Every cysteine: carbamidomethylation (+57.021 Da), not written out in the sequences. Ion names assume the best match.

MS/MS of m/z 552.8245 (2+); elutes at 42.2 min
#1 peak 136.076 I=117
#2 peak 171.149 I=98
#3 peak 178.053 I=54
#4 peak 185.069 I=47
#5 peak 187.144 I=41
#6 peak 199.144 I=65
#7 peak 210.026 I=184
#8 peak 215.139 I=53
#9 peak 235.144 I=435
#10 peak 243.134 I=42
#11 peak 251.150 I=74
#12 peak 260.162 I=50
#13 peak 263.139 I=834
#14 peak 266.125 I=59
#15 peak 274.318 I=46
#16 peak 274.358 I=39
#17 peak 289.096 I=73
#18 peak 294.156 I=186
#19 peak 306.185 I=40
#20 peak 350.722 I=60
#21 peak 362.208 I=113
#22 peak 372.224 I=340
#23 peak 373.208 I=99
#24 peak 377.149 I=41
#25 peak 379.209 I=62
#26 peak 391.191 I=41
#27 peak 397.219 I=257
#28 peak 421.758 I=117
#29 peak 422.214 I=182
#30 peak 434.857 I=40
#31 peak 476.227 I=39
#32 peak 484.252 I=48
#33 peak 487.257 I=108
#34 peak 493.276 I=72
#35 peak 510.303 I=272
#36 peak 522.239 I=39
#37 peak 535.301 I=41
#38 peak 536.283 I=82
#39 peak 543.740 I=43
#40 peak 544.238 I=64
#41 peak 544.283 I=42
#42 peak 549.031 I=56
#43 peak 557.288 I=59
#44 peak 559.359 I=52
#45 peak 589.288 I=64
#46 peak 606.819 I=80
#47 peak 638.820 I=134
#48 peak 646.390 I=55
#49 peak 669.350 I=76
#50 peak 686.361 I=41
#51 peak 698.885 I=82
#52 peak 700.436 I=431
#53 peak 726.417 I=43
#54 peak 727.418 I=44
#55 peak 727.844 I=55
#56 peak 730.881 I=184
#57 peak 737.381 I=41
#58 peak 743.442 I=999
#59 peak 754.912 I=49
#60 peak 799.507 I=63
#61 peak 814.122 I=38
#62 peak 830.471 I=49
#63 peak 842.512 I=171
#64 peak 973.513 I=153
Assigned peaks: y5 at 559.359; y6 +S at 646.390; y7 +P at 743.442; y7(2+) at 372.224; y8 +V at 842.512; y8(2+) at 421.758; b2 +VY at 263.139; b3 +V at 362.208; y7-17 at 726.417; a2 at 235.144; Y immonium at 136.076
Top candidate: VYVPSGAKIK[Carbamyl] (0.30) / VYVPSGAK[Carbamyl]IK (0.10)
The doubt is over which residue is modified.
Neutral mass: 1103.634 Da

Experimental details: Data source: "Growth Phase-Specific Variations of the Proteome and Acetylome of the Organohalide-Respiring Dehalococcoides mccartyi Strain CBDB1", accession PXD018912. Organism(s): Dehalococcoides mccartyi CBDB1. Conditions of this sample: strain: CBDB1; material: cells; medium: carbonate-buffered synthetic medium with acetate, hydrogen and 1,2,3-trichlorobenzene. For digestion, trypsin was used.